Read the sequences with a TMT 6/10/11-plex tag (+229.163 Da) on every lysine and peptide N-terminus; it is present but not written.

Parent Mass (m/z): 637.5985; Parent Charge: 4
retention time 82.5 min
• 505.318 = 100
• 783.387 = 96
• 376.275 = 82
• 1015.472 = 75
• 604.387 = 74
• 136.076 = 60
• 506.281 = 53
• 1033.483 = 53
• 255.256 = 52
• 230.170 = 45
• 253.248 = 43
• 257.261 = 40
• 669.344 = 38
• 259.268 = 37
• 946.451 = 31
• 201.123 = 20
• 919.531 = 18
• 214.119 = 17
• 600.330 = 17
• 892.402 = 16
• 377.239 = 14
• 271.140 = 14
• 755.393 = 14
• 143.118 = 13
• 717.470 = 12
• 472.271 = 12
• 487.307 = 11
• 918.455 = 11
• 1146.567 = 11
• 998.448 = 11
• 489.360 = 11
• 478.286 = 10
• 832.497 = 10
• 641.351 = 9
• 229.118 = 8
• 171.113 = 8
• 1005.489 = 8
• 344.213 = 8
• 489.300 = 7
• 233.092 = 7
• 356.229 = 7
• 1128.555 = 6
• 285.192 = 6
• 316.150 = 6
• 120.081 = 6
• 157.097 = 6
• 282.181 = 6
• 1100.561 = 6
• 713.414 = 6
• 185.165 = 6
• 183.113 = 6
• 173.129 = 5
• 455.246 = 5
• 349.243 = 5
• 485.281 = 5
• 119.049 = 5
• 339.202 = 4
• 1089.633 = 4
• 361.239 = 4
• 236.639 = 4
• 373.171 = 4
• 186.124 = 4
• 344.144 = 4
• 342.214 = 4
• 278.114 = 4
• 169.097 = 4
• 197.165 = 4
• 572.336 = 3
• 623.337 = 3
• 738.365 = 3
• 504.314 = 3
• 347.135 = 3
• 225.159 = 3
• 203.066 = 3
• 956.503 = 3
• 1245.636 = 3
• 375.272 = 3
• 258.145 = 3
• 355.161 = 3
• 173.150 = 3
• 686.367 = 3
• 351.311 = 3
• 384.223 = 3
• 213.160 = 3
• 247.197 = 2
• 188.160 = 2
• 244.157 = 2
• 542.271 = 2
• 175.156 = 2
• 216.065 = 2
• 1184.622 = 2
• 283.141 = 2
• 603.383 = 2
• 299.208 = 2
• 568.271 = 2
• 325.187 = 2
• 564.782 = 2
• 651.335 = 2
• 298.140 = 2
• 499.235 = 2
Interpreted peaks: y1 376.28 | y2 505.32 | y3 604.39 | y4 717.47 | y5 832.50 | y6 919.53 | y8 1089.63 | b1 377.24 | b2 506.28 | b3 669.34 | b4 783.39 | b5 946.45 | b6 1033.48 | b7 1146.57 | b8 1245.64 | y2-H2O 487.31 | y2-H2O²⁺ 244.16 | b3-H2O 651.34 | b6-H2O 1015.47 | b7-H2O 1128.56 | a1 349.24 | a2 478.29 | a3 641.35 | a4 755.39 | a5 918.46 | a6 1005.49 | internal GI-CO 143.12 | internal VG 157.10 | internal GI 171.11 | internal SI-CO 173.13 | internal SI-H2O 183.11 | internal IV-CO 185.17 | internal SI 201.12 | internal SD 203.07 | internal IV 213.16 | internal VGG 214.12 | internal DI 229.12 | internal GIS 258.15 | internal GGVG 271.14 | internal YN 278.11 | internal ISD-H2O 298.14 | internal ISD 316.15 | internal GISD 373.17 | immonium F 120.08 | immonium Y 136.08 | cleaved tag 230.17
Top hit: FEYNYSIVGGVGISDIVEK (high, 99%)
Theoretical neutral mass: 2546.3674 Da
Precursor error: -1.0 ppm
Cleavages seen: 15 of 18
Taxon: Pisum sativum
Precursor neutral mass: 2546.365 Da
Residues whose order the peaks leave open: G9-V11, G12-I13

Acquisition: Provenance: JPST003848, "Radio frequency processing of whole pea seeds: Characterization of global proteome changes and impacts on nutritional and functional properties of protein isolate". Sample source (organism): Lathyrus oleraceus subsp. oleraceus. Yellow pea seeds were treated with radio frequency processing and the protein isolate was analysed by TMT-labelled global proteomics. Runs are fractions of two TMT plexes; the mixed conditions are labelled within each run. Recorded for this sample: material: seed protein isolate. The digesting enzyme was trypsin. Measured on Q Exactive.